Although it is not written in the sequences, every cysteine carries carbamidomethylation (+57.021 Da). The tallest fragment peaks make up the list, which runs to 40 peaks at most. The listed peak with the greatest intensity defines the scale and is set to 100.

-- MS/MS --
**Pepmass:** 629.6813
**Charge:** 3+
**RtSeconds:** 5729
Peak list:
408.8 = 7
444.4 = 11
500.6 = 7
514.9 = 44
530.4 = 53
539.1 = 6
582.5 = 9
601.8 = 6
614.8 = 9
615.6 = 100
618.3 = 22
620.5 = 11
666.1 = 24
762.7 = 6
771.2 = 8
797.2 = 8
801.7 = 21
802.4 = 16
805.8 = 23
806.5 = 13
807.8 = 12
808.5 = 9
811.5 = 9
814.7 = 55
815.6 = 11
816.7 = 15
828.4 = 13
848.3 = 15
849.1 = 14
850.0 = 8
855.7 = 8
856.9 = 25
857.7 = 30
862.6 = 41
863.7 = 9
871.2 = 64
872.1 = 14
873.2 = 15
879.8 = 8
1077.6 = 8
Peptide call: (+43.01)-VLSVDRDNERISLSIK
Assignment confidence: good, 90%
Lower-ranked matches: nothing close
Mods: carbamylation on the N-terminus
Precursor error: -0.0 ppm
Matched intensity: 37%
Source protein: Small ribosomal subunit protein bS1 homolog (ypfD, P38494)
Species: Bacillus subtilis
Neutral mass: 1886.022 Da
Interpreted peaks:
408.8: y(7)^2
444.4: y(11)^3
530.4: y(9)^2
582.5: y(15)^3
614.8: b(10)^2
666.1: y(11)^2
771.2: b(13)^2
811.5: b(7)-17
814.7: b(14)^2
816.7: y(14)^2 or y(7)
828.4: b(7)
871.2: b(15)^2
873.2: y(15)^2

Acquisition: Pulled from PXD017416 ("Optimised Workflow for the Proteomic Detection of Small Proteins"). The sample was sourced from Bacillus subtilis subsp. subtilis str. 168. The sample: strain: 168 trp+; material: cells; extract: Lys-C digest; method: LTQ Orbitrap Elite, CID. For these spectra the fragmentation method was CID. Fragment m/z values are accurate only to about 0.5.